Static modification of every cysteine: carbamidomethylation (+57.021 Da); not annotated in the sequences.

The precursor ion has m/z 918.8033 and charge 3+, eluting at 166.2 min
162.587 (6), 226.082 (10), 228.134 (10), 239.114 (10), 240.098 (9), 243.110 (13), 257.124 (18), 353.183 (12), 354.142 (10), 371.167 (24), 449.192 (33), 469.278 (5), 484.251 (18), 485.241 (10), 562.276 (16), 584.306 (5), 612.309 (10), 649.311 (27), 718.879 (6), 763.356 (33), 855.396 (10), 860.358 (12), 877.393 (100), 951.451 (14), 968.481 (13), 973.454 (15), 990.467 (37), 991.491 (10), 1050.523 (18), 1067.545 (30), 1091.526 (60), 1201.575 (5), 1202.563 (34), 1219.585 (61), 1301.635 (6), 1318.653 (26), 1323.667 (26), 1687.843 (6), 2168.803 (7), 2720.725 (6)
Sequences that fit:
* NQQLQDQLVQQLVQTLNNSLCNR: secure, 99%
Chemical formula: C113H192N38O40S; Error: +0.1 ppm; Precursor neutral mass: 2753.388 Da; Residues the ladder does not order: N1-Q2, D6-Q7, T15-L16, C21-R23
Peak annotations:
| m/z | ion |
|---|---|
| 449.192 | y3+ |
| 562.276 | y4+ |
| 649.311 | y5+ |
| 763.356 | y6+ |
| 877.393 | y7+ |
| 1091.526 | y9+ |
| 1219.585 | y10+ |
| 1318.653 | y11+ |
| 1687.843 | y14+ |
| 243.110 | b2+ |
| 371.167 | b3+ |
| 484.251 | b4+ |
| 612.309 | b5+ |
| 855.396 | b7+ |
| 968.481 | b8+ |
| 1067.545 | b9+ |
| 1323.667 | b11+ |
| 973.454 | y8-NH3+ |
| 1201.575 | y10-H2O+ |
| 1202.563 | y10-NH3+ |
| 1301.635 | y11-NH3+ |
| 226.082 | b2-NH3+ |
| 354.142 | b3-NH3+ |
| 951.451 | b8-NH3+ |
| 1050.523 | b9-NH3+ |
| 228.134 | int(VQ) |
| 257.124 | int(QQ) |
| 469.278 | int(QLVQ) |

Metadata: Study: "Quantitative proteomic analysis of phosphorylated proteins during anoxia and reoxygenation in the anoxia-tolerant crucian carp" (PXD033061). This sample is of Carassius carassius origin. Experimental condition: material: brain; extract: phosphopeptides (TiO2 enrichment). Peptides were generated by digestion with trypsin. The mass spectrometer used for acquisition was Q Exactive.